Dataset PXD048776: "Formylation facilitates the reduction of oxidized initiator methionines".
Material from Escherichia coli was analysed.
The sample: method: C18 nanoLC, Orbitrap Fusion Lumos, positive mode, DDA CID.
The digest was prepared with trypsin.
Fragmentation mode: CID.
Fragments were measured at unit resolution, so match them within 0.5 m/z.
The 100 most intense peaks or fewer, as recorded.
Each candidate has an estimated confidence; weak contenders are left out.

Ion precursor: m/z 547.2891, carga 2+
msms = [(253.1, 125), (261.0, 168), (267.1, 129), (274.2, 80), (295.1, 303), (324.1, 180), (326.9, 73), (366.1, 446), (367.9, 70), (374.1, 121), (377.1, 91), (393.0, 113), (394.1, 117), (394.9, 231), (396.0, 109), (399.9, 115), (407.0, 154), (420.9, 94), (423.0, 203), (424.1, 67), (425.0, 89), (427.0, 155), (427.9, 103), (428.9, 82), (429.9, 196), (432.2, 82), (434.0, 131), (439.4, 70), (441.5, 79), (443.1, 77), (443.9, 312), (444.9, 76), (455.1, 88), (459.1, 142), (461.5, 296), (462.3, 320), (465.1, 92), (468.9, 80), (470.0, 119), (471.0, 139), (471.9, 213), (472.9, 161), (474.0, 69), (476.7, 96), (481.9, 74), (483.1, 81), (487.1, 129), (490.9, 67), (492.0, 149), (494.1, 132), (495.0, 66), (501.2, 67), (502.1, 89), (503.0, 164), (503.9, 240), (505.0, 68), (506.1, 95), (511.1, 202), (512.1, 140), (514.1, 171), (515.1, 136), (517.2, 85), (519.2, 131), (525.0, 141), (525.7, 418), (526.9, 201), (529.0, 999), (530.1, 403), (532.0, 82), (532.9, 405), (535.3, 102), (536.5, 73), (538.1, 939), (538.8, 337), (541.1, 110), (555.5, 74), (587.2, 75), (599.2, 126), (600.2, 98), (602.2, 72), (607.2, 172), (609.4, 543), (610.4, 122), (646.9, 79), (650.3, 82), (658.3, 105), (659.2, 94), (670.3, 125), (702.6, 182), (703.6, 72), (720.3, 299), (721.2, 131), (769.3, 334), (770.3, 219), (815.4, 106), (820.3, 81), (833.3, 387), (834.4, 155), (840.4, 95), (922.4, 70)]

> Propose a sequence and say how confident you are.
- LM(ox)IIDW(diox)VR (90%)

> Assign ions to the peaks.
261.0 -> b2+, 274.2 -> y2+, 374.1 -> b3+, 490.9 -> y7++, 538.1 -> prec-H2O++, 602.2 -> b5+, 607.2 -> y4+, 720.3 -> y5+, 721.2 -> y5+ isotope, 820.3 -> b6+, 833.3 -> y6+, 834.4 -> y6+ isotope

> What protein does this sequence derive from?
Peptidase B (pepB, P58473), residues 104 to 111.